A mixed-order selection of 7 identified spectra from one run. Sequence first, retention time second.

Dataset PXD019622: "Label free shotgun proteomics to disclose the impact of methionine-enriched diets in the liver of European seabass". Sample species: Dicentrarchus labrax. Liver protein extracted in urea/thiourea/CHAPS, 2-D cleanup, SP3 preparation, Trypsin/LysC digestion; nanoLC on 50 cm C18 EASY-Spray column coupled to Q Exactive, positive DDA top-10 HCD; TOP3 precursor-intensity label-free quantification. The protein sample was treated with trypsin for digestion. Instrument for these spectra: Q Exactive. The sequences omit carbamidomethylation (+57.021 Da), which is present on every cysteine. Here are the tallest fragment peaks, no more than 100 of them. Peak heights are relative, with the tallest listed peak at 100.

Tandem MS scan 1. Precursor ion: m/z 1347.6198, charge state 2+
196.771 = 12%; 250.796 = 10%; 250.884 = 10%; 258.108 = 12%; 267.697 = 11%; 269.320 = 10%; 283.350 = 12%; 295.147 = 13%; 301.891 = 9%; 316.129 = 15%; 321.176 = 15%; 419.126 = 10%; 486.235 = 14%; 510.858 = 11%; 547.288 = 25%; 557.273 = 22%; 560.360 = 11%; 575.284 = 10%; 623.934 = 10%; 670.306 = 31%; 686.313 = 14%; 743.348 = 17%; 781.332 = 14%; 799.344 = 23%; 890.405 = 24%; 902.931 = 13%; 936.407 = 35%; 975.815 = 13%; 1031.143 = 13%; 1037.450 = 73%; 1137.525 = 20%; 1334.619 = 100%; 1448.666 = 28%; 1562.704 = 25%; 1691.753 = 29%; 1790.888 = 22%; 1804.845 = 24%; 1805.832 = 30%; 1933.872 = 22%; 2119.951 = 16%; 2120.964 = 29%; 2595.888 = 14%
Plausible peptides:
1) GFAEGLWEIENNPTVTHEGYESSK [99%]
Fragment annotation: internal-AEG = 258.11 | internal-WE = 316.13 | y3 = 321.18 | internal-EGLW = 486.24 | a6 = 547.29 | b6-H2O = 557.27 | b6 = 575.28 | y6 = 670.31 | b7-H2O = 743.35 | y7-H2O = 781.33 | y7 = 799.34 | b8 = 890.41 | y16^2 = 902.93 | y8 = 936.41 | y9 = 1037.45 | y12 = 1334.62 | y13 = 1448.67 | y14 = 1562.70 | y15 = 1691.75 | y16 = 1804.85 | y17 = 1933.87 | y18 = 2119.95 | y18 M+1 = 2120.96
RT: 104.4 min

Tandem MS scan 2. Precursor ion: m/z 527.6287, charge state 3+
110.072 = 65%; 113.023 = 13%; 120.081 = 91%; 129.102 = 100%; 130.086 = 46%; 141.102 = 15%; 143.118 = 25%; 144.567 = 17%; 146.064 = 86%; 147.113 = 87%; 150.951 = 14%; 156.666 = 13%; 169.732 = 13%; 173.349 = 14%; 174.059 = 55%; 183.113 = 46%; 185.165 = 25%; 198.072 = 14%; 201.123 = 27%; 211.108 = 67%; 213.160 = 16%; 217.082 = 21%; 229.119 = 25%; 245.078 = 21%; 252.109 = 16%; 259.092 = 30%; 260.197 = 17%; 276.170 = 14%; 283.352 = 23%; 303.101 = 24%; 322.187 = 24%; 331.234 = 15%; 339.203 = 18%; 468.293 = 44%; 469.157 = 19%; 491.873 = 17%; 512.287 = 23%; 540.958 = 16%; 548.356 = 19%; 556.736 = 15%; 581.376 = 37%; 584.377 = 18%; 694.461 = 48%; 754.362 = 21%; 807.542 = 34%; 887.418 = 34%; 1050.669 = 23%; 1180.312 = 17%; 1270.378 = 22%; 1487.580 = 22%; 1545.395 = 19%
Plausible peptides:
1) [Acetyl]-MEEVDKILIHALK [99%]
Fragment annotation: imm(H) = 110.07 | y1-H2O = 129.10 | y1-NH3 = 130.09 | a1 = 146.06 | y1 = 147.11 | b1 = 174.06 | y2 = 260.20 | b2 = 303.10 | internal-IHA = 322.19 | y3 = 331.23 | y4 = 468.29 | y5 = 581.38 | y6 = 694.46 | y7 = 807.54 | b7 = 887.42 | y9 = 1050.67
RT: 138.4 min

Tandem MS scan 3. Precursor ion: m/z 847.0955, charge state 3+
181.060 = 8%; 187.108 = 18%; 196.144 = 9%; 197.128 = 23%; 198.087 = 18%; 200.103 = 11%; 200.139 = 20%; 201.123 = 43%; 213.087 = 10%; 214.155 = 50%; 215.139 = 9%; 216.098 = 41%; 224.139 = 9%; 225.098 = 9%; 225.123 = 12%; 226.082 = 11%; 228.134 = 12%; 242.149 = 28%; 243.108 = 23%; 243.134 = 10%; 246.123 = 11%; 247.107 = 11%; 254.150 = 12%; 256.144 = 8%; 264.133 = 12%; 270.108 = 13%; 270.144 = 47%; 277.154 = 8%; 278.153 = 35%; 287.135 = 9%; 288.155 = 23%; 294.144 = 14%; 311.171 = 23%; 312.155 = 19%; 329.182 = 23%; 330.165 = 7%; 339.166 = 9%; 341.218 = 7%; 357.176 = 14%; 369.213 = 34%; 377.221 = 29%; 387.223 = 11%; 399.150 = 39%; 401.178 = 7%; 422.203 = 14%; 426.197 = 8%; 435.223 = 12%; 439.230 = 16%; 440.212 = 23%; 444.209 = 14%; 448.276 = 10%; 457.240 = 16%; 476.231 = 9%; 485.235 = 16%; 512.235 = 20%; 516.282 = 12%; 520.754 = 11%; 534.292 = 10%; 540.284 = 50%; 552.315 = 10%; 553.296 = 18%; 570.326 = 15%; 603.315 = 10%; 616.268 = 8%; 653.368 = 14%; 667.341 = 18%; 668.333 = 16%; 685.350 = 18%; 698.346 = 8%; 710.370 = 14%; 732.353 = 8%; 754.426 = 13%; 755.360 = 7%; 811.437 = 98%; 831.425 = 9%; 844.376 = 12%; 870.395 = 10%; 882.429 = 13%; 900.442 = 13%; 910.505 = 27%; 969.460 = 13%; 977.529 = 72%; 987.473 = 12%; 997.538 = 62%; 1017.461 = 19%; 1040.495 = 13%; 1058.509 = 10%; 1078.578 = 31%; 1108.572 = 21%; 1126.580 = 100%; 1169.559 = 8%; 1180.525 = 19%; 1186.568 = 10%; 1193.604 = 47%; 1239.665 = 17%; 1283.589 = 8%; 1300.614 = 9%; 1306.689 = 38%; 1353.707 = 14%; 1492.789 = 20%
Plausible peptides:
1) QISQLDSQSAQNIESVGTLYVMK [99%]
Fragment annotation: internal-SV = 187.11 | internal-TL-H2O = 197.13 | internal-SQ-H2O = 198.09 | internal-AQ = 200.10 | internal-NI-CO = 200.14 | internal-IS = 201.12 | a2 = 214.16 | internal-TL = 215.14 | internal-SQ = 216.10 | b2-H2O = 224.14 | b2-NH3 = 225.12 | internal-NI = 228.13 | b2 = 242.15 | internal-QN = 243.11 | internal-IE = 243.13 | internal-LY = 277.15 | y2 = 278.15 | internal-QSA = 287.14 | b3-H2O = 311.17 | b3-NH3 = 312.16 | b3 = 329.18 | internal-IES = 330.17 | internal-QLD = 357.18 | y3 = 377.22 | internal-SAQN = 401.18 | internal-GTLY = 435.22 | b4-H2O = 439.23 | b4-NH3 = 440.21 | internal-SQLD = 444.21 | b4 = 457.24 | internal-QNIE = 485.24 | y4 = 540.28 | b5-H2O = 552.32 | b5-NH3 = 553.30 | b5 = 570.33 | y5 = 653.37 | b6-H2O = 667.34 | b6 = 685.35 | b7-NH3 = 755.36 | y7 = 811.44 | b8-H2O = 882.43 | b8 = 900.44 | y8 = 910.51 | b9-H2O = 969.46 | b9 = 987.47 | y9 = 997.54 | b10-H2O = 1040.50 | b10 = 1058.51 | y10-H2O = 1108.57 | y10 = 1126.58 | b11 = 1186.57 | y11 = 1239.67 | b12-NH3 = 1283.59 | b12 = 1300.61 | y12 = 1353.71
RT: 115.1 min

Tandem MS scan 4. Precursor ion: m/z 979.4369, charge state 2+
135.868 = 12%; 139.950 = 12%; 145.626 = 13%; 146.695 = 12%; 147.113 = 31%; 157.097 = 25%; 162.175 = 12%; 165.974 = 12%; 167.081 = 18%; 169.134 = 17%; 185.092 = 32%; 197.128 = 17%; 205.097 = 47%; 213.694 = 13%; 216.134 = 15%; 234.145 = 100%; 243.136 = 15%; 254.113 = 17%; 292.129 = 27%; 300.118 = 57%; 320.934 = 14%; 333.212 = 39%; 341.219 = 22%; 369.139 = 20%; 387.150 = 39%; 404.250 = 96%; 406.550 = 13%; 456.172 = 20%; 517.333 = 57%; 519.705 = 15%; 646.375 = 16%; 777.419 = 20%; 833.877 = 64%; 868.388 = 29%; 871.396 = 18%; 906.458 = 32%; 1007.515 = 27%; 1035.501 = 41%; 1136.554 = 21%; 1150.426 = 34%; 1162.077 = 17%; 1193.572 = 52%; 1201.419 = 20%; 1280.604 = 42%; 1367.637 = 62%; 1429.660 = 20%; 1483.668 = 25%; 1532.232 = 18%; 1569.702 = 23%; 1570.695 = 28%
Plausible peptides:
1) FGSPSDSSGTEEMEIAVSK [99%]
Fragment annotation: y1 = 147.11 | internal-SP-CO = 157.10 | internal-SP-H2O = 167.08 | internal-SP = 185.09 | b2 = 205.10 | y2-H2O = 216.13 | y2 = 234.15 | internal-EI = 243.14 | b3 = 292.13 | internal-PSD = 300.12 | y3 = 333.21 | internal-SPSD = 387.15 | y4 = 404.25 | y5 = 517.33 | y6 = 646.38 | y7 = 777.42 | y16^2 = 833.88 | y17-H2O^2 = 868.39 | y8 = 906.46 | y9 = 1035.50 | y10 = 1136.55 | y11 = 1193.57 | y12 = 1280.60 | y13 = 1367.64 | y15 = 1569.70 | y15 M+1 = 1570.70
RT: 77.2 min

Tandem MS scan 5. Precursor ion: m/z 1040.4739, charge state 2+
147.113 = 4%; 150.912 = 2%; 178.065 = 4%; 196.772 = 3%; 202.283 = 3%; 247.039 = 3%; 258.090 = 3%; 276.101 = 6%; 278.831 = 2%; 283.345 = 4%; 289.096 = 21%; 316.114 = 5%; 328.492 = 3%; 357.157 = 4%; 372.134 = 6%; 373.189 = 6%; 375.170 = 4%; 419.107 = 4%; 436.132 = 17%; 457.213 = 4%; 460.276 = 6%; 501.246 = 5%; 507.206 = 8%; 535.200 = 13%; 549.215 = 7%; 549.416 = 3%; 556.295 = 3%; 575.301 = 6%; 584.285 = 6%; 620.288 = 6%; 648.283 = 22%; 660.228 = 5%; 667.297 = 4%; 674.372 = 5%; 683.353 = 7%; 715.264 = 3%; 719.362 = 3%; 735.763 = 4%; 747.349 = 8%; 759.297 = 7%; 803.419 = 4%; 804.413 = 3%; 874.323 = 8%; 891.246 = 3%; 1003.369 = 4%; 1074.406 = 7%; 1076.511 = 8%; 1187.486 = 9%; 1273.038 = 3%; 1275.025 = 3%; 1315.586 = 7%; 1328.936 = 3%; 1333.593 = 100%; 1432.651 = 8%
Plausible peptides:
1) VLCQM[Oxidation]VPCGSEEVDEAIK [99%]
Fragment annotation: y1 = 147.11 | internal-PC = 258.09 | internal-QM[Oxidation] = 276.10 | internal-CQ = 289.10 | internal-DEA = 316.11 | internal-VPC = 357.16 | b3 = 373.19 | internal-QM[Oxidation]V = 375.17 | internal-CQM[Oxidation] = 436.13 | y4 = 460.28 | b4 = 501.25 | internal-CQM[Oxidation]V = 535.20 | internal-LCQM[Oxidation] = 549.22 | y5 = 575.30 | b5-CH4SO = 584.29 | a5 = 620.29 | b5 = 648.28 | internal-PCGSEE = 660.23 | y12^2 = 667.30 | y6 = 674.37 | b6-CH4SO = 683.35 | a6 = 719.36 | b6 = 747.35 | y7 = 803.42 | y10 = 1076.51 | y12-H2O = 1315.59 | y12 = 1333.59 | y13 = 1432.65
RT: 71.1 min

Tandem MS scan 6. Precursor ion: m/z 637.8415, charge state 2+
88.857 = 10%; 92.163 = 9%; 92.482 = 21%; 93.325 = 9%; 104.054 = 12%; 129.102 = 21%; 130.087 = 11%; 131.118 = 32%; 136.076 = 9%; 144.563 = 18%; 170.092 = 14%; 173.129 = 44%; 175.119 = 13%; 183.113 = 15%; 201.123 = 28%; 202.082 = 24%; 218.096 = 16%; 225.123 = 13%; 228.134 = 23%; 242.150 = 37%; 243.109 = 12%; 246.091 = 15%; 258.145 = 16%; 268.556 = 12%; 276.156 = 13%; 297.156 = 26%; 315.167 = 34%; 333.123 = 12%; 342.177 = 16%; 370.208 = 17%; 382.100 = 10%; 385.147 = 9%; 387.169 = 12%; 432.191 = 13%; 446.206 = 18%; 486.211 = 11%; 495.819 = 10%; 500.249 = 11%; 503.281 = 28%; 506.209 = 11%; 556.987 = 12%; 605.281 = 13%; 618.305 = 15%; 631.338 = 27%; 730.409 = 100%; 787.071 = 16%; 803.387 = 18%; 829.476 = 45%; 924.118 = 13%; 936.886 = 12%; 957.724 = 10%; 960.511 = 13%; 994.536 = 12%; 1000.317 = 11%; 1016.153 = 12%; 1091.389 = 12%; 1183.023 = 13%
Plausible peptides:
1) ISNMVVQNLEK [99%]
Fragment annotation: imm(M) = 104.05 | y1-H2O = 129.10 | y1-NH3 = 130.09 | a2 = 173.13 | b2-H2O = 183.11 | b2 = 201.12 | internal-SN = 202.08 | internal-NM-CO = 218.10 | internal-VQ = 228.13 | internal-QN = 243.11 | internal-NM = 246.09 | y2-H2O = 258.15 | y2 = 276.16 | b3-H2O = 297.16 | b3 = 315.17 | internal-SNM = 333.12 | internal-VQN = 342.18 | internal-SNMV = 432.19 | b4 = 446.21 | y4 = 503.28 | y5 = 631.34 | y6 = 730.41 | y7 = 829.48 | y8 = 960.51
RT: 61.5 min

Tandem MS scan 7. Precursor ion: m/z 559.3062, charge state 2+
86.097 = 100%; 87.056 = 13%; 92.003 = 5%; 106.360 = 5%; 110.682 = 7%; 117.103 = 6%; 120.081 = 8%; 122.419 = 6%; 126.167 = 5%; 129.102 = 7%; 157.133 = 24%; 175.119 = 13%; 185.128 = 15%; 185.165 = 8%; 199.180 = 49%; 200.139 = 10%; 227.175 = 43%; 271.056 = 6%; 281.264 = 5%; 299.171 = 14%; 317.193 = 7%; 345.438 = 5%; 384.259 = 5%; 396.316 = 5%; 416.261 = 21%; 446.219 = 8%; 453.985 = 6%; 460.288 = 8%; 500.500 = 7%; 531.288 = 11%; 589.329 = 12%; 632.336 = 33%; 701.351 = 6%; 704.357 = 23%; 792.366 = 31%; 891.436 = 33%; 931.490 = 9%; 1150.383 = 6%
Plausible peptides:
1) LLVCTDVAAR [99%]
Fragment annotation: imm(L/I) = 86.10 | y1 = 175.12 | a2 = 199.18 | b2 = 227.18 | y3 = 317.19 | y4 = 416.26 | y8^2 = 446.22 | y5 = 531.29 | y6 = 632.34 | y7 = 792.37 | y8 = 891.44
RT: 54.3 min